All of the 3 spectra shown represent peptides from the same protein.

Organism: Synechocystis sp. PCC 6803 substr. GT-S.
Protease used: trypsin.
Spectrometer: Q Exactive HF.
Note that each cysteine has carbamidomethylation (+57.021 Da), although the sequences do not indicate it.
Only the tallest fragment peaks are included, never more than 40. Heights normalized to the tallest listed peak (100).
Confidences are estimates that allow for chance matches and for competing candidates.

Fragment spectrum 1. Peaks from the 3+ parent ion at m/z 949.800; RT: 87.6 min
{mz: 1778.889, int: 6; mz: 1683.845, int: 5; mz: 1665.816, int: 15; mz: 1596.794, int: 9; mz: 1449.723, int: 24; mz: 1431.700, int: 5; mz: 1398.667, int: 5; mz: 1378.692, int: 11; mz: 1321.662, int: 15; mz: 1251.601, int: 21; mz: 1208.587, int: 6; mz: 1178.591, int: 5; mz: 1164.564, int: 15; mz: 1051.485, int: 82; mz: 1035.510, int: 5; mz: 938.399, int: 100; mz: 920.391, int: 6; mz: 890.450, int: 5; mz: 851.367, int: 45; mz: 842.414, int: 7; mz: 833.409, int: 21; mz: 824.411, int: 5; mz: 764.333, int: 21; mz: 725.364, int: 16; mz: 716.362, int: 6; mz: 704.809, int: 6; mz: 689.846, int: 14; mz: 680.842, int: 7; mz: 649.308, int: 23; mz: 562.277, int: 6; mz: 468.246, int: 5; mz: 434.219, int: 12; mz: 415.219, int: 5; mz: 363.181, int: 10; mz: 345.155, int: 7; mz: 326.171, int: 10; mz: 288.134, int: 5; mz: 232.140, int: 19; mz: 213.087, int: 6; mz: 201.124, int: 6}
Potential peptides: {"ETIAAEDILHDLGAFSIISSDSQAMGR": 0.99}
Peaks accounted for: 938.40 is y9, 1051.49 is y10, 851.37 is y8, 1449.72 is b14, 649.31 is y6, 1251.60 is y12, 833.41 is b16-18^2+, 764.33 is y7, 232.14 is y2, 725.36 is b14^2+, 1164.56 is y11, 1321.66 is b12, 1665.82 is b16-18, 689.85 is b13^2+, 434.22 is y4, 1378.69 is b13, 326.17 is b3-18, 363.18 is y3, 1596.79 is b15, 680.84 is b13-18^2+, 842.41 is b16^2+, 201.12 is SI internal, 562.28 is y5, 1778.89 is b17-18, 213.09 is b2-18, 1208.59 is b11, 920.39 is y9-18, 716.36 is b14-18^2+, 1431.70 is b14-18, 468.25 is b5-18, 415.22 is b4, 1398.67 is y13

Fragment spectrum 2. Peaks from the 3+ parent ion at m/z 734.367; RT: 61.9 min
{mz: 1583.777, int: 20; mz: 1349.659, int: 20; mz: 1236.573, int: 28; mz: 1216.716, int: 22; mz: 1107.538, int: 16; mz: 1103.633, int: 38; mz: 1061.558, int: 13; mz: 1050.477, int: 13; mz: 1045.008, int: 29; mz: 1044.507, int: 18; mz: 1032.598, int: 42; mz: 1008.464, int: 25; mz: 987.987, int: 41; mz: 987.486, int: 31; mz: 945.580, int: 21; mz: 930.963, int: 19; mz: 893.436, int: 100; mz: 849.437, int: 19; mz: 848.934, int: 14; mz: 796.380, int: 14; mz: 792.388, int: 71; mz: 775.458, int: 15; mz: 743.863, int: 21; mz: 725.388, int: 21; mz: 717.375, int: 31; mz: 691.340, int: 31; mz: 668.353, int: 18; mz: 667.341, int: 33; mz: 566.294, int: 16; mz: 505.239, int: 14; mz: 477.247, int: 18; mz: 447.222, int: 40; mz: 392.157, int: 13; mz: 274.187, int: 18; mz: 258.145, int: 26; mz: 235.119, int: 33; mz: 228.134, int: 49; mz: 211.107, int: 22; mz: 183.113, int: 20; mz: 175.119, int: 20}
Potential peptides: {"LNNYLPHIEVDPETYEVR": 0.99}
Peaks accounted for: 893.44 is y7, 792.39 is y13^2+, 228.13 is b2, 987.99 is y16^2+ isotope, 447.22 is y7^2+, 667.34 is y5, 235.12 is PH internal, 987.49 is y16^2+, 691.34 is PHIEVD internal, 1045.01 is y17^2+ isotope, 1236.57 is y10, 1008.46 is y8, 211.11 is b2-17, 743.86 is y12^2+, 1349.66 is y11, 1583.78 is y13, 175.12 is y1, 849.44 is y14^2+ isotope, 274.19 is y2, 477.25 is a4, 1044.51 is y17^2+, 1107.54 is y9, 566.29 is y4, 848.93 is y14^2+, 796.38 is y6, 505.24 is b4, 392.16 is NNY internal

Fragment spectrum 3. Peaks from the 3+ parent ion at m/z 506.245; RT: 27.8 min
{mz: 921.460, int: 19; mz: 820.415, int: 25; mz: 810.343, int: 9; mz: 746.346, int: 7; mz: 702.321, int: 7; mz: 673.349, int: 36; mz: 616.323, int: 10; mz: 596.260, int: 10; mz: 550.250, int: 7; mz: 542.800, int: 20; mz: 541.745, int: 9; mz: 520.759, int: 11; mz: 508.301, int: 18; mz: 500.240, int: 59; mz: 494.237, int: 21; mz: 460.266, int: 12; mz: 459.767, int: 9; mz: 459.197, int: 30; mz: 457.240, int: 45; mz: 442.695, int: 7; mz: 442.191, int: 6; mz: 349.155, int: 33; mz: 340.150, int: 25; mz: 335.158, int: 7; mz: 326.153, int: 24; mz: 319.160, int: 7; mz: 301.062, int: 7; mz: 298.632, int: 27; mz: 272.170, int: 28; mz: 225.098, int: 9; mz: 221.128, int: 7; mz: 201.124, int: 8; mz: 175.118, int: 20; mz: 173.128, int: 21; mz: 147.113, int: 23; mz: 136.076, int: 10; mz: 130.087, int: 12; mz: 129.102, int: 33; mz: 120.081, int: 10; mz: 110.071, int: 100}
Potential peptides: {"HSYAHTFGPTVGDK": 0.99}
Peaks accounted for: 110.07 is Imm-H, 500.24 is p-18^3+, 673.35 is y7, 349.16 is b6^2+, 129.10 is y1-18, 459.20 is b4, 298.63 is b5^2+, 820.42 is y8, 340.15 is b6-18^2+, 147.11 is y1, 173.13 is TV-28 internal, 921.46 is y9, 130.09 is y1-17, 520.76 is y10-18^2+, 120.08 is Imm-F, 616.32 is y6, 136.08 is Imm-Y, 596.26 is b5, 225.10 is b2, 201.12 is TV internal, 319.16 is y3, 550.25 is b10^2+, 442.19 is b8-18^2+

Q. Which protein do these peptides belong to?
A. Urease subunit alpha (ureC, P73061).

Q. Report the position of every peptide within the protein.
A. HSYAHTFGPTVGDK (8-21), ETIAAEDILHDLGAFSIISSDSQAMGR (342-368), LNNYLPHIEVDPETYEVR (529-546).

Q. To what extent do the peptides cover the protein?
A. Of the 569 residues in the protein, the peptides cover 59, or 10%.